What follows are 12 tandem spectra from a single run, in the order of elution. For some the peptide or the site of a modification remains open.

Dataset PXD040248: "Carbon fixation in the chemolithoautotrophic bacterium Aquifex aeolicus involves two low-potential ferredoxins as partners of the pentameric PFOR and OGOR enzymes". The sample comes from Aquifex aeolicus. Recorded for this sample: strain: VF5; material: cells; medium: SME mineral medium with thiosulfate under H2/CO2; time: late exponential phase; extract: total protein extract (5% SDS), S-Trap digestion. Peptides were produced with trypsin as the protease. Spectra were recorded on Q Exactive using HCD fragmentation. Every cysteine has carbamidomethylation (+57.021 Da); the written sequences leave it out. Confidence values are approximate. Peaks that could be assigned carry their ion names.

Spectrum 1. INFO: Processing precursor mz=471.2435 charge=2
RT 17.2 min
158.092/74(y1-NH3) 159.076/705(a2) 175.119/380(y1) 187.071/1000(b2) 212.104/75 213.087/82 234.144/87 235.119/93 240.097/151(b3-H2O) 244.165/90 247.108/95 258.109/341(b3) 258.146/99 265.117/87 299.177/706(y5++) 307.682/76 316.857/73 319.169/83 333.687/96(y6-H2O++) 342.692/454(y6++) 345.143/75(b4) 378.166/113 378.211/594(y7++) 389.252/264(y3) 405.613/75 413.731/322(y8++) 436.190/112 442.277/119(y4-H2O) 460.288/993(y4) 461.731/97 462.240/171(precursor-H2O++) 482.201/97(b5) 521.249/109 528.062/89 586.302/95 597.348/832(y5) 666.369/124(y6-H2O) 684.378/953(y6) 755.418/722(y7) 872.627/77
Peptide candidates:
* DAASHATLR: 0.99
Elemental formula: C38H64N14O14
Share of listed intensity explained: 84%
Backbone bonds with an ion: 7 of 8
Peptide ends: one end was not made by the enzyme
Residues the ladder does not order: T7-L8

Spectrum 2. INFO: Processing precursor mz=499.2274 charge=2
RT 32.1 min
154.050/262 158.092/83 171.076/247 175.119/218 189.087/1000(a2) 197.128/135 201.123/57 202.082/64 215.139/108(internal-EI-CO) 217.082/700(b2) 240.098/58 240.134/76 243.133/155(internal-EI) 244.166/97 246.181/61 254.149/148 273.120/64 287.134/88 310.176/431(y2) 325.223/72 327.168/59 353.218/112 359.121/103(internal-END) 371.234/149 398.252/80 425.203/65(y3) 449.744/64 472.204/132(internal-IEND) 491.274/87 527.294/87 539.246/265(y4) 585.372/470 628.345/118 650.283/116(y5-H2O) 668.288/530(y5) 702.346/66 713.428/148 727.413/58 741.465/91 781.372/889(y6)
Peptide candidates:
* SEIENDYK: 0.99
Elemental formula: C42H64N10O18
Share of listed intensity explained: 58%
Backbone bonds with an ion: 5 of 7
Peptide ends: one end was not made by the enzyme
Residues the ladder does not order: S1-E2, Y7-K8

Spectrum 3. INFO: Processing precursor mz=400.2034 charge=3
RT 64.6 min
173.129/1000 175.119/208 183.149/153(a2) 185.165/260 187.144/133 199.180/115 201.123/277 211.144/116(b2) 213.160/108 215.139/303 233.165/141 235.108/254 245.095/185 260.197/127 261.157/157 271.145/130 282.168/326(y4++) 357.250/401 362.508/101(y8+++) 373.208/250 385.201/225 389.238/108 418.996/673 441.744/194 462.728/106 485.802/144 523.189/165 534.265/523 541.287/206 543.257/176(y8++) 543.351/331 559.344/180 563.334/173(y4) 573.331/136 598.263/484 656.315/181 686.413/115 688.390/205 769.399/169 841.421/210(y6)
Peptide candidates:
* IPM[Oxidation]YDYRPK: 0.40

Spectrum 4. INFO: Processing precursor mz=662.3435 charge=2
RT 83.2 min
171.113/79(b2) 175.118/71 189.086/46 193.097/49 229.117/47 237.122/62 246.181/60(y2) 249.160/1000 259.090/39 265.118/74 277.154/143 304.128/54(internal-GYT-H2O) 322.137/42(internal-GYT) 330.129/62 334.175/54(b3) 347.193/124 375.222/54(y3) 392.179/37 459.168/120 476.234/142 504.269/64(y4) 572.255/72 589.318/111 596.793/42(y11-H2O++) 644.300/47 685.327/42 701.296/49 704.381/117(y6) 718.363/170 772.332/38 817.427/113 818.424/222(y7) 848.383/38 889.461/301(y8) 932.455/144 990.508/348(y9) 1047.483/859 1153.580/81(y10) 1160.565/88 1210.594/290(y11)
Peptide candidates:
* IGYTANSLEEVK: 0.99
Elemental formula: C58H94N14O21
Share of listed intensity explained: 32%
Backbone bonds with an ion: 9 of 11
Peptide ends: one end was not made by the enzyme
Residues the ladder does not order: S7-L8, V11-K12

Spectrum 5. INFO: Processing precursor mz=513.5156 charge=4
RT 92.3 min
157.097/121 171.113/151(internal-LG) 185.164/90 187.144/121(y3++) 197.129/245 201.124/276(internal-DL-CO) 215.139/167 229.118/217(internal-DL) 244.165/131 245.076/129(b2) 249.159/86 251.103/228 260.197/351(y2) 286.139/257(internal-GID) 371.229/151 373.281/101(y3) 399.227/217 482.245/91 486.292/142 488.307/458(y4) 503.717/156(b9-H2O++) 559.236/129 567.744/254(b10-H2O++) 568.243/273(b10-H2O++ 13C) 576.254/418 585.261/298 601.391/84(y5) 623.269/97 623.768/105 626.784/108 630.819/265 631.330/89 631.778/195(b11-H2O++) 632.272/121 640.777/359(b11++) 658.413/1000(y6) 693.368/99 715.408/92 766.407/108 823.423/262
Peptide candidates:
* EDLKGDNHDQQLGIDIIK: 0.90
Elemental formula: C87H143N25O32
Share of listed intensity explained: 53%
Backbone bonds with an ion: 7 of 17
Peptide ends: one end was not made by the enzyme
Residues the ladder does not order: E1-D2, L3-Q11, I17-K18

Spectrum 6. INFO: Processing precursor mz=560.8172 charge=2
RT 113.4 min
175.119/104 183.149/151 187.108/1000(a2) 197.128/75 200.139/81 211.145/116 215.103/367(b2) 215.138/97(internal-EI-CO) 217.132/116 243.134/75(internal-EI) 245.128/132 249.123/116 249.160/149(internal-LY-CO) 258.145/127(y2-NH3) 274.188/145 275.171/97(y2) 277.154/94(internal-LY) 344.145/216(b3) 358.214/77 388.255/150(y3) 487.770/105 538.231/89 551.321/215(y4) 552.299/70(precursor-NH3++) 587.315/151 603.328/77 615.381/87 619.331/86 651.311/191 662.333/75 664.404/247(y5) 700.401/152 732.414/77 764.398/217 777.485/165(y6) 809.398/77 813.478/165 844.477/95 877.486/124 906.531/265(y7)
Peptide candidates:
* DVEILYLQK: 0.99
Elemental formula: C52H85N11O16
Share of listed intensity explained: 54%
Backbone bonds with an ion: 6 of 8
Peptide ends: one end was not made by the enzyme
Residues the ladder does not order: D1-V2, Q8-K9

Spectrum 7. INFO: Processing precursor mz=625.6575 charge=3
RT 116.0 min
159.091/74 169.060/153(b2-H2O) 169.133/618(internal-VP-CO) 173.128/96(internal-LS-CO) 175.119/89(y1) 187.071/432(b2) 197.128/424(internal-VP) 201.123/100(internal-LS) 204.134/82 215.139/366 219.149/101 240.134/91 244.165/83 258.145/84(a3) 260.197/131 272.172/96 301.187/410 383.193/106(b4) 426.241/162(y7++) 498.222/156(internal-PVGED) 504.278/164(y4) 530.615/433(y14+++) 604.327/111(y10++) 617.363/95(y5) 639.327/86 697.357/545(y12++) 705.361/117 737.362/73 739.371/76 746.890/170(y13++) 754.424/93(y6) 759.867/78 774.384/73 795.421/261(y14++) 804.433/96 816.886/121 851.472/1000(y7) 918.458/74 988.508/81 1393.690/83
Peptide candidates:
* EGVPVGEDQLPHIELSR: 0.99
Elemental formula: C81H131N23O28
Share of listed intensity explained: 69%
Backbone bonds with an ion: 10 of 16
Peptide ends: one end was not made by the enzyme
Residues the ladder does not order: E1-G2, G6-E7, D8-L10, E14-S16

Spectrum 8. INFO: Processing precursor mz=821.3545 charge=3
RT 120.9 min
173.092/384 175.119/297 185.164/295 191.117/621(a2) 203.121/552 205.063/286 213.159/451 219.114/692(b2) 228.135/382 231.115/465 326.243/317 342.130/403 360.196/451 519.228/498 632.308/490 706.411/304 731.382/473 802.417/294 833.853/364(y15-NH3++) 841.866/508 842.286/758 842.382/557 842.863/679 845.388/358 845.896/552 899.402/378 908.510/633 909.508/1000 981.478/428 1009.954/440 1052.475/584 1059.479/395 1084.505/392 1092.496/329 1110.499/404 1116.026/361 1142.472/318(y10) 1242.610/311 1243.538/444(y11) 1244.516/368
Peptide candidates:
* AFGM[Oxidation]ELNPDEVTDEVNNHN[Deamidated]GDK: 0.40
* AFGM[Oxidation]ELNPDEVTDEVN[Deamidated]NHNGDK: 0.10
* AFGM[Oxidation]ELNPDEVTDEVNN[Deamidated]HNGDK: 0.05

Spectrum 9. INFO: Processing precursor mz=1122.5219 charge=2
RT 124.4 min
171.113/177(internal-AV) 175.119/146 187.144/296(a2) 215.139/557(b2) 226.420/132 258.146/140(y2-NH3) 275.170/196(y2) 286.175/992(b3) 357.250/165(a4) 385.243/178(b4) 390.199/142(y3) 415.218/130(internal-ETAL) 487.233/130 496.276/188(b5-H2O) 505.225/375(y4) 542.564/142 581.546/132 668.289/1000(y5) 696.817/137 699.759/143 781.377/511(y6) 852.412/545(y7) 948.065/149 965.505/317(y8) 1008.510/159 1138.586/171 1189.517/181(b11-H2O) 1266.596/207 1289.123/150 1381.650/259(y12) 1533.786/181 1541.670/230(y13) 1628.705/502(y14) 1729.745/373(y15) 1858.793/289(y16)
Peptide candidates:
* TLAVETSCDETALAIYDDQK isolated at M+1: 0.99
Elemental formula: C94H151N23O38S
Share of listed intensity explained: 80%
Backbone bonds with an ion: 14 of 19
Residues the ladder does not order: T1-L2, D9-A12, Q19-K20

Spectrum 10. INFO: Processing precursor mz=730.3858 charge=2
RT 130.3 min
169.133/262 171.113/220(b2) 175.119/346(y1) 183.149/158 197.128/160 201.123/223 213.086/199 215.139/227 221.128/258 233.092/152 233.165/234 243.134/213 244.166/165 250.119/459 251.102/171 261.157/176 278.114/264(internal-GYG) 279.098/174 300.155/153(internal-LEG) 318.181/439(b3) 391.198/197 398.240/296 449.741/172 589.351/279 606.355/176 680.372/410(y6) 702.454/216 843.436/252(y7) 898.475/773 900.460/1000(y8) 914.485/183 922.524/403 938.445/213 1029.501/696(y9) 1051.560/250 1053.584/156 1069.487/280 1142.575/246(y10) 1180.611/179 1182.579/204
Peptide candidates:
* LGFLEGYGYSVVR: 0.99
Elemental formula: C69H102N16O19
Share of listed intensity explained: 36%
Backbone bonds with an ion: 7 of 12
Peptide ends: one end was not made by the enzyme
Residues the ladder does not order: L1-G2, G8-V12

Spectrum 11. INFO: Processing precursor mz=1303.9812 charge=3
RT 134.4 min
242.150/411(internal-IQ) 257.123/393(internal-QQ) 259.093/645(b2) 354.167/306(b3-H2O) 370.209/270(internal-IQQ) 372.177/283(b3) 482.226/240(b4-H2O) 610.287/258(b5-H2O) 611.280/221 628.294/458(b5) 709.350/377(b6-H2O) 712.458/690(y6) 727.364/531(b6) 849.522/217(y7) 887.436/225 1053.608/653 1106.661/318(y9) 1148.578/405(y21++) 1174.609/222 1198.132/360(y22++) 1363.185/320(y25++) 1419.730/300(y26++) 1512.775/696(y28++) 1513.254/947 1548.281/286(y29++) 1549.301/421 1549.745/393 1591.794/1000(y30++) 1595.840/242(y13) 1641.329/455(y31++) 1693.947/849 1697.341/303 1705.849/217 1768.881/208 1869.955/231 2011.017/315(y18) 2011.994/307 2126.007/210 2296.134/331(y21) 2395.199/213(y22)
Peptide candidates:
* EEIQQVSAGEICAVVGLDAATGDTLCDEKHPIILEK isolated at M+1: 0.90
Elemental formula: C166H274N44O60S2
Share of listed intensity explained: 66%
Backbone bonds with an ion: 15 of 35
Residues the ladder does not order: G9-E10, C12-V14, G16-D18, A19-D23, T24-D27, E28-K29, P31-K36

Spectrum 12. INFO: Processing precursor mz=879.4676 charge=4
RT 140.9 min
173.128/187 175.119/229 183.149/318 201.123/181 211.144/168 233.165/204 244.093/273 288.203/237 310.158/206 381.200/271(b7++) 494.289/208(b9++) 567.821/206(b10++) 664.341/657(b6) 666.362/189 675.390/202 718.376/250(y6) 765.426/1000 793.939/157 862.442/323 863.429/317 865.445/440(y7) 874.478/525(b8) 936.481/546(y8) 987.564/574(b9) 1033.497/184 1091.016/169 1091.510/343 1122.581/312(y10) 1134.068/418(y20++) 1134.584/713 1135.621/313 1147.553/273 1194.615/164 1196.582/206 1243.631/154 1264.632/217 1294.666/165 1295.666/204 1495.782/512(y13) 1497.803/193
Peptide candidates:
* GIHENIPIIFIGDDENLKPYISVAFNTNELK isolated at M+1: 0.90
Elemental formula: C161H249N39O49
Share of listed intensity explained: 40%
Backbone bonds with an ion: 11 of 30
Residues the ladder does not order: G1-I6, G12-K18, P19-I21, S22-V23, N26-K31